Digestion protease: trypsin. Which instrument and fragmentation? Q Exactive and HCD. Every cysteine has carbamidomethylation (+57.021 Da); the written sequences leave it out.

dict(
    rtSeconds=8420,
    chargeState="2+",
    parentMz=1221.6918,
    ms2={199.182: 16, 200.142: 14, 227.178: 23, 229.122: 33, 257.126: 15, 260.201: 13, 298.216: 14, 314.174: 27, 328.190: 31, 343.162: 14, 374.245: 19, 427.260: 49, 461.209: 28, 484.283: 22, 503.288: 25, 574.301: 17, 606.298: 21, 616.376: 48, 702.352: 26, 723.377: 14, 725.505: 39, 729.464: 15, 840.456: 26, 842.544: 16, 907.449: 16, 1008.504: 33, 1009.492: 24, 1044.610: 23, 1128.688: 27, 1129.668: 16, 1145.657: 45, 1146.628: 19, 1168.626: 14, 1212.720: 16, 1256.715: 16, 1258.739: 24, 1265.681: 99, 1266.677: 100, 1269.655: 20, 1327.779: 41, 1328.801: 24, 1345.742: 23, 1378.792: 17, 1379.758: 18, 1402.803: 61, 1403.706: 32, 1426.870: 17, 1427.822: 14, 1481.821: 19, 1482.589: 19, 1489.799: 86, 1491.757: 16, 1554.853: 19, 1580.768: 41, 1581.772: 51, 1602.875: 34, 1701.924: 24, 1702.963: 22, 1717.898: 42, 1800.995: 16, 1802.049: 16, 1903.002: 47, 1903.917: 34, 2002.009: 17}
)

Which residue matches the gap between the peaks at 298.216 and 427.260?
Gap 129.044: glutamate (E), residue mass 129.043.

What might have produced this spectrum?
{"LIAELGQDLSGSITSDLILENIK": "almost certain, 99%"}

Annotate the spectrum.
260.201 [y2], 374.245 [y3], 503.288 [y4], 616.376 [y5], 729.464 [y6], 842.544 [y7], 1044.610 [y9], 1145.657 [y10], 1258.739 [y11], 1345.742 [y12], 1402.803 [y13], 1489.799 [y14], 1903.002 [y18], 227.178 [b2], 298.216 [b3], 427.260 [b4], 840.456 [b8], 1327.779 [y12-H2O], 199.182 [a2], 314.174 [IAE internal]

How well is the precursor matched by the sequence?
theoretical_mz=1221.6705; error=+17.4 ppm.

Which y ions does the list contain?
y2, y3, y4, y5, y6, y7, y9, y10, y11, y12, y13, y14 and y18.

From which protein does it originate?
THO complex subunit 2 (THOC2, Q8NI27), residues 175 to 197.

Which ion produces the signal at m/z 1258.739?
Peak m/z 1258.739 -> y11: the last 11 residues (ITSDLILENIK), charge 1+.